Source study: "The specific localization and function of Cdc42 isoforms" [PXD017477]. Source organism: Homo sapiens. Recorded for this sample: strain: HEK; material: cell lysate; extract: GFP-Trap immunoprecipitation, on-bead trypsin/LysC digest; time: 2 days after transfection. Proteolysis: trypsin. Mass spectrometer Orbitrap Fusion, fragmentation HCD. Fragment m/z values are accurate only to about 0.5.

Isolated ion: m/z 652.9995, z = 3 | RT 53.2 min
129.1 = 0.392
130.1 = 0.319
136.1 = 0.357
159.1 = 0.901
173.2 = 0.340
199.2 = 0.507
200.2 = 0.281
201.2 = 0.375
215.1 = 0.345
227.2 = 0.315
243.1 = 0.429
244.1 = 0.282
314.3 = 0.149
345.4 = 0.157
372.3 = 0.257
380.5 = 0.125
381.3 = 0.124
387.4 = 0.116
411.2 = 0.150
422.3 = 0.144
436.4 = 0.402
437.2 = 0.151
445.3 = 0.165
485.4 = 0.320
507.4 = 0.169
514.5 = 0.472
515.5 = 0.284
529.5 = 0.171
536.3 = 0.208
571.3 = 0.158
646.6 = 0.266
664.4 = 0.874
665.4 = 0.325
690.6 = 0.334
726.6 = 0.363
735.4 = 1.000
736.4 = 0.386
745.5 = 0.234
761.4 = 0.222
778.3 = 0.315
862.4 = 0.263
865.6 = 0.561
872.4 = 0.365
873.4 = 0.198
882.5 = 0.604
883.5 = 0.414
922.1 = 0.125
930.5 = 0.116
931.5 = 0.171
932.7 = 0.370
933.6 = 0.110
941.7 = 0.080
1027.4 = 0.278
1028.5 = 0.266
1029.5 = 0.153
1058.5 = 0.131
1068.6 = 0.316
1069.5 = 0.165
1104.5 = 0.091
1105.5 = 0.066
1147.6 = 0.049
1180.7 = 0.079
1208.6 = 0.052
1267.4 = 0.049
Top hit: QHSLHSAQWFAGAFTLR
Confidence: probable
Runners-up: none found
Modifications: none; Precursor error: +0.6 ppm; Share of listed intensity explained: 36%; Cleavages seen: 6 of 16; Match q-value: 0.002
Marked peaks:
ion	m/z
y4	536.3
y6	664.4
y7	735.4
y8	882.5
y9	1068.6
b7	761.4
b8^2	445.3
b8-H2O^2	436.4
b9-NH3	1058.5
b9-H2O^2	529.5
y3-NH3 or b7-H2O^2	372.3
Imm-W	159.1
y6 iso1	665.4
y7 iso1	736.4
y8 iso1	883.5
y9 iso1	1069.5